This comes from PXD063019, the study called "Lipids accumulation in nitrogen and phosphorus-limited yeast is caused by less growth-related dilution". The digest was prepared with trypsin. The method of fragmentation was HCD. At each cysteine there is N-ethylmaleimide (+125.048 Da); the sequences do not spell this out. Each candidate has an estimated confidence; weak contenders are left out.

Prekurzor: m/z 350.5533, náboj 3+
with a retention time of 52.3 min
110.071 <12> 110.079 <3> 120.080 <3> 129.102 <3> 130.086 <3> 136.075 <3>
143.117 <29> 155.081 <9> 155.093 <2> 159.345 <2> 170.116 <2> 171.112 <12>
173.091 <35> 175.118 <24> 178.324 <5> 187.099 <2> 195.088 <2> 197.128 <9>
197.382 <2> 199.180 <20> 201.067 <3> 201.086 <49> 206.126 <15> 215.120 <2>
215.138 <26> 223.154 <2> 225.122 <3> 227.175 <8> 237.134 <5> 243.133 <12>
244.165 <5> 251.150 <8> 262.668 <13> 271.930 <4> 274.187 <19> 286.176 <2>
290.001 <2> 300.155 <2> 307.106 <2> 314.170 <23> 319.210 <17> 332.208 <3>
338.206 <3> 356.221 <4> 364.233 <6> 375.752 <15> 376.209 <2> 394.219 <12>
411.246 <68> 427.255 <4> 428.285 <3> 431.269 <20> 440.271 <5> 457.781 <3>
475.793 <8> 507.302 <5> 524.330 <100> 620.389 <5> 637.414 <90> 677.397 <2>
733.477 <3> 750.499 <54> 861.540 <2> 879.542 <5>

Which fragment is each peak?
y1 +R at 175.118, y2 +V at 274.187, y3 +H at 411.246, y3²⁺ at 206.126, y4 +L at 524.330, y4²⁺ at 262.668, y5 +L at 637.414, y5²⁺ at 319.210, y6 +L at 750.499, y6²⁺ at 375.752, y7 +E at 879.542, y7²⁺ at 440.271, y8²⁺ +A at 475.793, b2 +VA at 171.112, b3 +E at 300.155, y3-NH3 at 394.219, y4-NH3 at 507.302, y5-NH3 at 620.389, y6-NH3 at 733.477, y7-H2O²⁺ at 431.269, a2 at 143.117, int(AE-CO) at 173.091, int(LL-CO) at 199.180, int(AE) at 201.086, int(EL-CO) at 215.138, int(LH-CO) at 223.154, int(EL-H2O) at 225.122, int(LL) at 227.175, int(HV) at 237.134, int(EL) at 243.133, int(LH) at 251.150, int(AEL) at 314.170, int(LLH) at 364.233, int(AELL) at 427.255, imm. H at 110.071

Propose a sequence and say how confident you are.
VAELLLHVR [very strong]

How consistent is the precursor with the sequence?
The theoretical m/z is 350.5537, which gives an error of -1.2 ppm.

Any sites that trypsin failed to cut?
Missed cleavages: none.